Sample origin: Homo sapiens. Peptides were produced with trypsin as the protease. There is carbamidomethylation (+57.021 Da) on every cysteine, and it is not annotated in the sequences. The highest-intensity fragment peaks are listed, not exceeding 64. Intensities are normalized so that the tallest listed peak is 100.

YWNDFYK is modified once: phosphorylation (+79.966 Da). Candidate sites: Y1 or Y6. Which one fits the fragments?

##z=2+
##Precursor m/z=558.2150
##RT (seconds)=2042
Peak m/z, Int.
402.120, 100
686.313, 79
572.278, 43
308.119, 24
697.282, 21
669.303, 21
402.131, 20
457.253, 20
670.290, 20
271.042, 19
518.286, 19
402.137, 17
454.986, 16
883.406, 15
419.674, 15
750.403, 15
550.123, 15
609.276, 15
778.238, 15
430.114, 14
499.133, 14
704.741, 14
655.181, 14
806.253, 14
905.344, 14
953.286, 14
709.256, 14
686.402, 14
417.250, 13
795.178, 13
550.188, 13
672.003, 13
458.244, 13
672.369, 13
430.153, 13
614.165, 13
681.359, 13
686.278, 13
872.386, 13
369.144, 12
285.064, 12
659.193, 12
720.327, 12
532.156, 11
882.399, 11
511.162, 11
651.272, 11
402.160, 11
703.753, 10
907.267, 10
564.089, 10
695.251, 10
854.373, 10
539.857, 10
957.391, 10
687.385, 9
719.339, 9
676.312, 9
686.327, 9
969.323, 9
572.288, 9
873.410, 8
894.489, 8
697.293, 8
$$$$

Position of the modification: Y1. Written out: Y(+79.97)WNDFYK. The assignment to Y1 agrees with y3 at 457.253, y4 at 572.278 and y5 at 686.313, while the assignment to Y6 does not.

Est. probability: 0.99
Ions assigned:
- 457.253: y3
- 572.278: y4
- 686.313: y5
- 872.386: y6
- 430.114: b2
- 659.193: b4
- 806.253: b5
- 969.323: b6
- 854.373: y6-H2O
- 402.120: a2